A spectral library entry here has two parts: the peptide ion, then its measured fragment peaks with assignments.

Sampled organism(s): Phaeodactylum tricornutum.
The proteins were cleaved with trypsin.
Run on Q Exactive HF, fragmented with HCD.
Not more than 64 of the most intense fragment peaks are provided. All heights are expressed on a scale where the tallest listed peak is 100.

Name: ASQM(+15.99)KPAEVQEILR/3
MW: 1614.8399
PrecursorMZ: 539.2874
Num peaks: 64
101.071 22 imm Q
102.055 43 imm E
110.071 18
116.071 16
120.081 62
126.055 15
127.087 19
129.102 100
130.086 44
136.076 56
141.102 29
144.065 24
147.113 58
155.082 20
158.093 18 y1-NH3
159.076 23 b2
159.113 59
169.097 31
175.119 92 y1
181.097 21
185.165 31
187.107 23
197.128 18
205.118 17
209.092 35
212.139 10
213.087 17
219.149 16
226.119 15
237.088 23
244.165 14
255.098 25
272.172 20
288.203 22 y2
294.147 17
299.062 17
301.059 27
302.188 16
304.161 15
322.178 10
355.161 16
368.186 24
400.231 10
417.034 10
474.218 19
501.723 28
505.272 17
530.326 25 y4
574.333 45
592.302 27
596.353 61
638.310 18
641.362 19 y5-NH3
647.353 37
658.388 36 y5
689.359 57
735.368 30
748.394 38
757.452 14 y6
776.387 33
802.447 13
833.413 10
867.464 27
1054.582 22 y9
Confidence: 99%